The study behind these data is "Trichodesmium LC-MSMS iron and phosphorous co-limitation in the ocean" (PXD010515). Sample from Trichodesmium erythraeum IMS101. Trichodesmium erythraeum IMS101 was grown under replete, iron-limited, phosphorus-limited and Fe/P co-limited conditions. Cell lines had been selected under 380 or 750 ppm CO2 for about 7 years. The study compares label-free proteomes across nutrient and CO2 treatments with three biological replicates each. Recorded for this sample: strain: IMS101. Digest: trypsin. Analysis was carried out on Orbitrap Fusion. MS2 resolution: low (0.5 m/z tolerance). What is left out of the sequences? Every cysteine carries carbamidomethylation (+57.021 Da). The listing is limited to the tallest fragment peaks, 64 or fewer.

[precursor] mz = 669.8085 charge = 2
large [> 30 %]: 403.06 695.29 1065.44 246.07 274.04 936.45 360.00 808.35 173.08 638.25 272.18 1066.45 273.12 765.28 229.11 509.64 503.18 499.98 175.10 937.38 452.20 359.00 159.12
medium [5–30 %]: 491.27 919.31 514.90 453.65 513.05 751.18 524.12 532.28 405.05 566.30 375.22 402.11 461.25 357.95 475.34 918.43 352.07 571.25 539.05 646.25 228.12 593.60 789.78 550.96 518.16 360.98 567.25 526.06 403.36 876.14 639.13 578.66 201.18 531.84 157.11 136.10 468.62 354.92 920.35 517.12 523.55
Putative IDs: {"CLEQIYENNR": 0.99}
Calculated monoisotopic mass: 1337.6034 Da | Error: -0.7 ppm | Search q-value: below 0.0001 | Protein match: Amidase (Tery_4203, Q10X19) | Protein positions: 31-40 | Taxon: Trichodesmium erythraeum | Neutral mass: 1337.602 Da | Residues whose order the peaks leave open: C1-L2, E7-N9
Explained peaks:
175.10	y1
532.28	y4
695.29	y5
808.35	y6
936.45	y7
1065.44	y8
274.04	b2
157.11	y1-H2O
919.31	b7-NH3
246.07	a2
375.22	a3
503.18	a4
403.06	b3 or y3
918.43	y7-H2O or b7-H2O
136.10	Imm-Y
920.35	b7-NH3 M+1
937.38	y7 M+1
1066.45	y8 M+1